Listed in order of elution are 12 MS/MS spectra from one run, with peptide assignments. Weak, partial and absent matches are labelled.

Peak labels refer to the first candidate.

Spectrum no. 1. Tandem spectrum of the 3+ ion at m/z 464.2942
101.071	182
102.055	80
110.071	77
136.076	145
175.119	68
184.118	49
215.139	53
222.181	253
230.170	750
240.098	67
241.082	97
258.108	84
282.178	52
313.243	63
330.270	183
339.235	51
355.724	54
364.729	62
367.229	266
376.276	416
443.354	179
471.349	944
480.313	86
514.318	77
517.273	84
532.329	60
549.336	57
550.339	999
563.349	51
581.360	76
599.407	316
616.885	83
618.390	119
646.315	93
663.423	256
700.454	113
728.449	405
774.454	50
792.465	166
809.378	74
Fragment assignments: 376.28 y1, 550.34 y3, 663.42 y4, 792.47 y5, 471.35 b2, 599.41 b3, 728.45 b4, 364.73 b4++, 532.33 y3-H2O, 774.45 y5-H2O, 355.72 b4-H2O++, 330.27 a1, 443.35 a2, 700.45 a4, 240.10 int QE-H2O, 258.11 int QE, 101.07 immonium Q, 102.06 immonium E, 230.17 intact tag
Candidates:
#1 K(+229.16)LQELSSK(+229.16): 75%
#2 (+229.16)-KLQELSSK(+229.16): 5%
The doubt is over which residue is modified.

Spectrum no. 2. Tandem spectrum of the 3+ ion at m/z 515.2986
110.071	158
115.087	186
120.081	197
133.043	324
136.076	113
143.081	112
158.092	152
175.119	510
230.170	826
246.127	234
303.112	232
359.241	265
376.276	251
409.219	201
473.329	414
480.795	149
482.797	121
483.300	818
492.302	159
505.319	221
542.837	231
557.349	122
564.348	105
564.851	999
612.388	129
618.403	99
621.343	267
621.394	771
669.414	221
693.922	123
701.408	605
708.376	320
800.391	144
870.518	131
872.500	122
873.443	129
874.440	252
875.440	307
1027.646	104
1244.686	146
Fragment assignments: 175.12 y1, 359.24 y3, 1027.65 y7, 564.85 y8++, 621.39 y9++, 701.41 y10++, 143.08 b2, 303.11 b3, 158.09 y1-NH3, 505.32 y7-H2O++, 612.39 y9-H2O++, 115.09 a2, 669.41 int PK(+229.16)VD, 133.04 immonium C(cam), 230.17 intact tag
Candidates:
#1 AAC(+57.02)LTPK(+229.16)VDALR: 99%

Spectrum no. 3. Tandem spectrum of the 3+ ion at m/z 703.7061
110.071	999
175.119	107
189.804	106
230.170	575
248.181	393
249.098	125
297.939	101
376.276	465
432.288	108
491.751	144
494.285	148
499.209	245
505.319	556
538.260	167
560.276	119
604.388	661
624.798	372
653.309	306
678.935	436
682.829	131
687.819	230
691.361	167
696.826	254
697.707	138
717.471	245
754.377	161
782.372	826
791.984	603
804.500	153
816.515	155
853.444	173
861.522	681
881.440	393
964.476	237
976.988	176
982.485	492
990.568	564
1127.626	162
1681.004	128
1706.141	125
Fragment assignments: 376.28 y1, 505.32 y2, 604.39 y3, 717.47 y4, 804.50 y5, 861.52 y6, 990.57 y7, 1127.63 y8, 494.29 b2, 782.37 b4, 881.44 b5, 982.49 b6, 560.28 b7++, 624.80 b8++, 653.31 b9++, 696.83 b10++, 964.48 b6-H2O, 687.82 b10-H2O++, 754.38 a4, 853.44 a5, 697.71 parent-H2O+++, 110.07 immonium H, 230.17 intact tag
Candidates:
#1 (+229.16)-YTC(+57.02)QVTHEGSLVEK(+229.16): 75%

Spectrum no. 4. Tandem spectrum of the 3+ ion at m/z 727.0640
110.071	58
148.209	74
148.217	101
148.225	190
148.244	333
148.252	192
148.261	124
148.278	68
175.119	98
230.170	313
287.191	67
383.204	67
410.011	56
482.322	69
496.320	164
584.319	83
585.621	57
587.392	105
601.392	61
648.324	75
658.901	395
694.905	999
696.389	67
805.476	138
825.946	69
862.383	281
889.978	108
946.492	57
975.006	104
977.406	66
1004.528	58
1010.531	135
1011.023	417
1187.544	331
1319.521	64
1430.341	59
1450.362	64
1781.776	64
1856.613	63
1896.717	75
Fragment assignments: 175.12 y1, 862.38 y7, 977.41 y8, 1187.54 y10, 946.49 y14++, 287.19 b1, 496.32 b5++, 601.39 b7++, 658.90 b8++, 825.95 b11++, 889.98 b12++, 383.20 y3-NH3, 230.17 intact tag
Candidates:
#1 (+229.16)-GVFTK(+229.16)PIDSSC(+57.02)QPQR selected as M+1: 99%

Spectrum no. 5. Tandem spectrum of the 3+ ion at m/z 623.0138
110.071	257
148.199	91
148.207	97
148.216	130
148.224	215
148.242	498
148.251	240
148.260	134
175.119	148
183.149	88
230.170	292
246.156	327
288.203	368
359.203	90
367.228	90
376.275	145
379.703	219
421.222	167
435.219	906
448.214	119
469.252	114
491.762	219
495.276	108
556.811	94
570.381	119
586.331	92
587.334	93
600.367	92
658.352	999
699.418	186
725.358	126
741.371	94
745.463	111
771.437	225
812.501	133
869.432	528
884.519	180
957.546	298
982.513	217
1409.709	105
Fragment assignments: 175.12 y1, 246.16 y2, 448.21 y4, 658.35 y6, 771.44 y7, 884.52 y8, 367.23 b1, 741.37 b5, 869.43 b6, 435.22 b6++, 982.51 b7, 491.76 b7++, 110.07 immonium H, 230.17 intact tag
Candidates:
#1 (+229.16)-HETSGQLLLPLSDAR selected as M+1: 99%

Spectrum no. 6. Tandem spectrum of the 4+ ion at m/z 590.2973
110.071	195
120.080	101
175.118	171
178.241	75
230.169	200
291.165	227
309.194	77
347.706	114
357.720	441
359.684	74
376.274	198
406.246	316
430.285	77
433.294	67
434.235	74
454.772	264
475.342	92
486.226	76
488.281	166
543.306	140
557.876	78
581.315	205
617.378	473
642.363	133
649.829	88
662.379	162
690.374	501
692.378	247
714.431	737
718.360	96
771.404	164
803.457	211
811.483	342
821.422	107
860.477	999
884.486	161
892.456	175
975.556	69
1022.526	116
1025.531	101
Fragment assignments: 175.12 y1, 434.24 y4, 718.36 y6, 359.68 y6++, 430.29 b2, 642.36 b4, 771.40 b5, 884.49 b6, 649.83 b9++, 110.07 immonium H, 120.08 immonium F, 230.17 intact tag
Candidates:
#1 (+229.16)-VTPDELHNYVQN(+0.98)HFTSAR: 80%
#2 (+229.16)-VTPDELHNYVQ(+0.98)NHFTSAR: 10%
The doubt is over which residue is modified.

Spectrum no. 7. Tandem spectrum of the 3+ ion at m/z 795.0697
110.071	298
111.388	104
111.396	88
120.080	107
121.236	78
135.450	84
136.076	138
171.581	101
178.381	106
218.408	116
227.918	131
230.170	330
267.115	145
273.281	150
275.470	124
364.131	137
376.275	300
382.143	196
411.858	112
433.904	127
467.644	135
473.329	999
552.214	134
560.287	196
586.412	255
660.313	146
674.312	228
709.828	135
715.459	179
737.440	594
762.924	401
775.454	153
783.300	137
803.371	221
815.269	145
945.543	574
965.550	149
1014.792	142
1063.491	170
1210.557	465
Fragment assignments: 376.28 y1, 737.44 y4, 965.55 y6, 560.29 b3, 803.37 b6, 1063.49 b8, 1210.56 b9, 674.31 b10++, 709.83 b11++, 110.07 immonium H, 120.08 immonium F, 136.08 immonium Y, 230.17 intact tag
Candidates:
#1 (+229.16)-SQN(+0.98)GGEPYFHAVEPYTK(+229.16): 95%

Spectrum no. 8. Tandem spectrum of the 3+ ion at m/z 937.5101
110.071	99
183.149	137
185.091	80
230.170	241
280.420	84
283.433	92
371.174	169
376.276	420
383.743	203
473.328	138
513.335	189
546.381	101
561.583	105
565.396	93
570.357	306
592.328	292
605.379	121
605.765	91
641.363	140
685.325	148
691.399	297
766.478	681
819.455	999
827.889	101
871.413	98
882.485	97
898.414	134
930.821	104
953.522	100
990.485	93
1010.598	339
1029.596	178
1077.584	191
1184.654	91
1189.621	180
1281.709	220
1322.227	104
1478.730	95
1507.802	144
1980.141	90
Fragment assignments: 376.28 y1, 513.34 y2, 570.36 y3, 766.48 y5, 383.74 y5++, 1010.60 y7, 1184.65 y9, 1281.71 y10, 641.36 y10++, 1507.80 y12, 592.33 b3, 691.40 b4, 819.46 b5, 1029.60 b7, 1189.62 b8, 185.09 int PS, 371.17 int PIC(+57.02), 110.07 immonium H, 230.17 intact tag
Candidates:
#1 (+229.16)-SQFVQPIC(+57.02)LPEPSSPFPVGHK(+229.16) selected as M+1: 99%

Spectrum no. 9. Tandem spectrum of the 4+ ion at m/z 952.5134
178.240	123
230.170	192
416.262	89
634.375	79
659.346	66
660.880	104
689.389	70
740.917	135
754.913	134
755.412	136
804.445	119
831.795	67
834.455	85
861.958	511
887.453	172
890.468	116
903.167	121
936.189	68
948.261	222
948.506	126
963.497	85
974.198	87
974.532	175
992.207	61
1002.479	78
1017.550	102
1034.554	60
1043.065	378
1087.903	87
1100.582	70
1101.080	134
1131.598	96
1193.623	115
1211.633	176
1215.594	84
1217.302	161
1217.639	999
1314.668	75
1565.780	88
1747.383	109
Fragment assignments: 416.26 y4, 659.35 y7, 887.45 y9, 1002.48 y10, 1215.59 y12, 1314.67 y13, 1043.07 y18++, 1100.58 y19++, 634.38 b4, 834.46 b6, 963.50 b7, 660.88 b8++, 689.39 b9++, 754.91 b10++, 804.45 b11++, 861.96 b12++, 890.47 b13++, 831.80 b17+++, 974.20 b21+++, 1211.63 b29+++, 1034.55 y18-NH3++, 948.26 parent-NH3++++, 230.17 intact tag, 755.41 b10++ isotope, 948.51 parent-NH3++++ isotope, 974.53 b21+++ isotope, 1101.08 y19++ isotope
Candidates:
#1 (+229.16)-GFLSAEEK(+229.16)GMVN(+0.98)GLWGK(+229.16)VNVDEVGGEALGR: 99%

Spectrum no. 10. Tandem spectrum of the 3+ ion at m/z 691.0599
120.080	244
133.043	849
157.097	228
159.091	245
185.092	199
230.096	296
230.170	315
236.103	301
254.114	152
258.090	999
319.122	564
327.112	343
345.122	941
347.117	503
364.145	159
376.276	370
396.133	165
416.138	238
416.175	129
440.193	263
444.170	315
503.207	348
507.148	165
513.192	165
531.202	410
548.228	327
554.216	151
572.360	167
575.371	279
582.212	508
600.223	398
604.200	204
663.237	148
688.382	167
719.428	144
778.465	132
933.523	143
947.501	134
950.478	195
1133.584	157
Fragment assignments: 376.28 y1, 575.37 y3, 688.38 b6, 950.48 b8, 120.08 immonium F, 230.17 intact tag
Candidates:
#1 (+229.16)-SAAGATFDLSVFVAQK(+229.16) selected as M+1: 60%

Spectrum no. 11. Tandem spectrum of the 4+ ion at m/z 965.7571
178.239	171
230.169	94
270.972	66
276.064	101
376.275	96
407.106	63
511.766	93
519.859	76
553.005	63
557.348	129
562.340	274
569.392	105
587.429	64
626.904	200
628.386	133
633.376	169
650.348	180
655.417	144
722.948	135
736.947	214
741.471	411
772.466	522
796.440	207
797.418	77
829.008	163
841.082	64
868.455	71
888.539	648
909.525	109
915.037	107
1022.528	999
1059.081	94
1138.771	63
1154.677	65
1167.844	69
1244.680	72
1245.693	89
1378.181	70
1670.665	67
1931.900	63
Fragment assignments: 376.28 y1, 562.34 y3, 633.38 y4, 796.44 y5, 909.53 y6, 587.43 b1, 519.86 b6++, 569.39 b7++, 626.90 b8++, 655.42 b9++, 736.95 b10++, 772.47 b11++, 829.01 b12++, 1059.08 b17++, 407.11 int MC(+57.02)D, 230.17 intact tag
Candidates:
#1 (+229.16)-K(+229.16)PVIAAVN(+0.98)GYALGGGC(+57.02)ELAMMC(+57.02)DIIYAGEK(+229.16): 90%

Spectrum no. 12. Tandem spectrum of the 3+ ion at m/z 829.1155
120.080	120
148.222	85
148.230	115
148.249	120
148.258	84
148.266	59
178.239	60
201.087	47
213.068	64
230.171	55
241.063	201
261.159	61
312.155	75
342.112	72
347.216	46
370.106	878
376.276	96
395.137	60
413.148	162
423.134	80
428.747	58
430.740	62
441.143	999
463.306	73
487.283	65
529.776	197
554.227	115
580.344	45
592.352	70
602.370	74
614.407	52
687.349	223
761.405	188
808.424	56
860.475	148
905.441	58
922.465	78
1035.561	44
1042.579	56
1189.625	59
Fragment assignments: 376.28 y1, 463.31 y2, 592.35 y3, 808.42 y5, 922.47 y6, 1035.56 y7, 761.41 b5, 860.48 b6, 1189.63 b9, 905.44 y6-NH3, 1042.58 b8-H2O, 120.08 immonium F, 230.17 intact tag
Candidates:
#1 (+229.16)-MIGTEVISEFLINSEESK(+229.16) selected as M+1: 99%

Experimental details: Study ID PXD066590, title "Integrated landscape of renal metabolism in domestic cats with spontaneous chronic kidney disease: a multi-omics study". Organism: Felis catus. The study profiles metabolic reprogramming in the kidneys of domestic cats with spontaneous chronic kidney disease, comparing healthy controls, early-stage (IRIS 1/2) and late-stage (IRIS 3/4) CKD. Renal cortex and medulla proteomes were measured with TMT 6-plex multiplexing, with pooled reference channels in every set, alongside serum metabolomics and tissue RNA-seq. Conditions of this sample: material: kidney medulla. The enzyme used for digestion was trypsin. MS/MS acquired on Orbitrap Fusion Lumos.